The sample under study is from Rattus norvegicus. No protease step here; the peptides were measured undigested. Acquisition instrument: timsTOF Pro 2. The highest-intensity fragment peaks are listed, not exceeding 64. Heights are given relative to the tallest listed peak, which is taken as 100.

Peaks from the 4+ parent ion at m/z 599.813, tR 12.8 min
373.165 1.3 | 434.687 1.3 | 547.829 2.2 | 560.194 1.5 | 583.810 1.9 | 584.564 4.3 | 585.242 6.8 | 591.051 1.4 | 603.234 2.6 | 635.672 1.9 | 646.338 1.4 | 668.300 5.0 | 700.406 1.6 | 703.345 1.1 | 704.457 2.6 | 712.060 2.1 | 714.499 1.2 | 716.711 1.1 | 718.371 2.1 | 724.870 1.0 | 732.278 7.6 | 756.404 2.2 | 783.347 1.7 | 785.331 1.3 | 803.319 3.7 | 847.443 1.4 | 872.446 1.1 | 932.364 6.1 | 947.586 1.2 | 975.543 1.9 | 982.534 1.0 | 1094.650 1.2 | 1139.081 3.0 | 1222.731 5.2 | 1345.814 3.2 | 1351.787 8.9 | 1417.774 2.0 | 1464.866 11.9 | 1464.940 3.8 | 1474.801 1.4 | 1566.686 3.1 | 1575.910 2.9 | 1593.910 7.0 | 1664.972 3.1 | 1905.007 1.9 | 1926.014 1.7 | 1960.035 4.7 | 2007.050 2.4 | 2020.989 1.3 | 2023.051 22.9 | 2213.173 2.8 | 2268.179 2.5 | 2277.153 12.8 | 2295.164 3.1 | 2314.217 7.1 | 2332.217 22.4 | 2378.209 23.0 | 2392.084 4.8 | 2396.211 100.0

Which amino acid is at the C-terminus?
Threonine, symbol T.

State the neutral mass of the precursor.
Applying (m/z − 1.00728) × 4 yields 2395.223 Da.

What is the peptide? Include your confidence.
[Acetyl]-SDKPDM[Oxidation]AEIEKFDKSKLKKT (very strong, 99%)

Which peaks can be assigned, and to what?
  373.165 b3
  547.829 y9^2+
  560.194 internal PDM[Oxidation]AE
  583.810 p-64^4+
  585.242 b5
  704.457 y6
  732.278 b6
  756.404 y19^3+
  785.331 b7-18
  803.319 b7
  932.364 b8
  947.586 y8
  1094.650 y9
  1139.081 b19^2+
  1222.731 y10
  1351.787 y11
  1464.866 y12
  1575.910 y13-18
  1593.910 y13
  1664.972 y14
  2007.050 y17-17
  2020.989 b17
  2213.173 b19-64
  2277.153 b19
  2396.211 p

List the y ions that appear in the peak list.
y6, y8, y9, y10, y11, y12, y13, y14 and y19.